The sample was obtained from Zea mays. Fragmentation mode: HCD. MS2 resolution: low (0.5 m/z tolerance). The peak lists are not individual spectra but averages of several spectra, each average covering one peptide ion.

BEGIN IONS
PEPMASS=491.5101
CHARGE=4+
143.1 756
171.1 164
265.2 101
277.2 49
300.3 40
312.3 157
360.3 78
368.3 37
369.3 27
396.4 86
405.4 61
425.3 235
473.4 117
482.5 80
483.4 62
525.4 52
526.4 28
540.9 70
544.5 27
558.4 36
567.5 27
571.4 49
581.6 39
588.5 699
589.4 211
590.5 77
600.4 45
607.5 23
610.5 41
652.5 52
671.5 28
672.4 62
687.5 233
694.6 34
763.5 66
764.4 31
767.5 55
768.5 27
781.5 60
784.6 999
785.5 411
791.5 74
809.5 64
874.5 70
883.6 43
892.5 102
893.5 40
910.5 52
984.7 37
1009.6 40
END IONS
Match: GLEYIHEHTVPVYIHR
Probability correct: 0.99
Chemical formula: C91H135N25O24
Stretches of unproven order: G1-L2, Y4-I5, H6-H8, H15-R16
Peaks accounted for: 143.1 = a2, 171.1 = b2, 300.3 = b3, 312.3 = y2, 425.3 = y3, 540.9 = b9(2+), 558.4 = b5-H2O, 571.4 = y4-NH3, 588.5 = y4, 589.4 = y4 13C, 687.5 = y5, 694.6 = y11(2+), 767.5 = y6-NH3, 768.5 = y6-NH3 13C, 784.6 = y6, 785.5 = y6 13C, 883.6 = y7, 984.7 = y8